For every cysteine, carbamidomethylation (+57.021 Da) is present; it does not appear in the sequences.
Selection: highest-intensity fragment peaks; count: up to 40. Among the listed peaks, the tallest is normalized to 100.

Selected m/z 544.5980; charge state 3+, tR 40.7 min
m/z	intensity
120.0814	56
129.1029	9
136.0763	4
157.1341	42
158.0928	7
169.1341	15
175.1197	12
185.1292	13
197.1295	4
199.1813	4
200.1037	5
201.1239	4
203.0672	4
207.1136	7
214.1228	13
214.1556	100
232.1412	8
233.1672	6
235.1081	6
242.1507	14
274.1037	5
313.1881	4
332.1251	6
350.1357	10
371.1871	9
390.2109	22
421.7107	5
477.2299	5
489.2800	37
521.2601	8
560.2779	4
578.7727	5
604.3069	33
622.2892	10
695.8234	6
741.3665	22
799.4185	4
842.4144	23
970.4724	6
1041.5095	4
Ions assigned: no assignments
Putative peptide: no reliable match

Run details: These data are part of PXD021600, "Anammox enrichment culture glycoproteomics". Species listed for the study: Candidatus Kuenenia stuttgartensis and Candidatus Brocadia sapporoensis. Recorded for this sample: material: enrichment culture biomass. Proteolysis: trypsin. Note that the data were acquired on Q Exactive with HCD fragmentation.